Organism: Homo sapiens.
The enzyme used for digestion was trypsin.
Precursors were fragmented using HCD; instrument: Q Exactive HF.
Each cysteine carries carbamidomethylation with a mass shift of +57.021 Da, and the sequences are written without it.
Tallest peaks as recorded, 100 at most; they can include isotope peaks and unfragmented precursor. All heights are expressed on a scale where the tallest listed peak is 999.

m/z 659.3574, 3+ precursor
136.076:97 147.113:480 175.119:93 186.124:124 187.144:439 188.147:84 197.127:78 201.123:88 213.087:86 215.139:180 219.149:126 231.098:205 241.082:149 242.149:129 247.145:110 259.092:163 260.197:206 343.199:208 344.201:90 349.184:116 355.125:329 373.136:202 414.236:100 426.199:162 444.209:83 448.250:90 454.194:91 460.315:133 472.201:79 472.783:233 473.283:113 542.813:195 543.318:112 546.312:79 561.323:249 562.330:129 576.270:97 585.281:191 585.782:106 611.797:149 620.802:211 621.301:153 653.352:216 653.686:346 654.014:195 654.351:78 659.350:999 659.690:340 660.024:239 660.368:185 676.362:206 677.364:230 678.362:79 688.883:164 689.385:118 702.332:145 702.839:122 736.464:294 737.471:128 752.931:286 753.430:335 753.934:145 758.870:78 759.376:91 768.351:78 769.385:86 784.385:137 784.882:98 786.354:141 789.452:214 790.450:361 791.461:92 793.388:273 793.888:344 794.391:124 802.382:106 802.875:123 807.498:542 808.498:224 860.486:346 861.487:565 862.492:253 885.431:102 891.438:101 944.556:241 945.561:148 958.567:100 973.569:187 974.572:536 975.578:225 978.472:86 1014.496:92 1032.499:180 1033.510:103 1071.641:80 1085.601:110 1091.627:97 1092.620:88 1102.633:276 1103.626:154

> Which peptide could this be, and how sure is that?
EENVKADVFHAYLSLLK
Probability: 99%
Other possibilities: -

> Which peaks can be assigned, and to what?
y1+ at 147.11, y2+ at 260.20, y3++ at 187.14, y4+ at 460.32, y6+ at 736.46, y7+ at 807.50, y8+ at 944.56, y8++ at 472.78, y9+ at 1091.63, y9++ at 546.31, y12++ at 688.88, y13++ at 752.93, b2+ at 259.09, b3+ at 373.14, b4+ at 472.20, b7+ at 786.35, b8+ at 885.43, b9+ at 1032.50, b10++ at 585.28, b11++ at 620.80, b12++ at 702.33, b13++ at 758.87, b14++ at 802.38, b2-H2O+ at 241.08, b3-H2O+ at 355.13, b4-H2O+ at 454.19, b7-H2O+ at 768.35, b9-H2O+ at 1014.50, b10-H2O++ at 576.27, b11-H2O++ at 611.80, b14-H2O++ at 793.39, b14-NH3++ at 793.89, a2+ at 231.10, a4+ at 444.21, precursor-NH3+++ at 653.69, precursor+++ at 659.35, LS internal at 201.12, VF-CO internal at 219.15, VF internal at 247.15, VKAD internal at 414.24, immonium Y at 136.08, y8++ 13C at 473.28, b10++ 13C at 585.78, b11++ 13C at 621.30, precursor-NH3+++ 13C at 654.01, precursor-NH3+++ 13C2 at 654.35, precursor+++ 13C at 659.69, precursor+++ 13C2 at 660.02, y12++ 13C at 689.39, b12++ 13C at 702.84, y6+ 13C at 737.47, y13++ 13C at 753.43, y13++ 13C2 at 753.93, b13++ 13C at 759.38, b14-NH3++ 13C at 794.39, y7+ 13C at 808.50, y8+ 13C at 945.56, b9+ 13C at 1033.51, y9+ 13C at 1092.62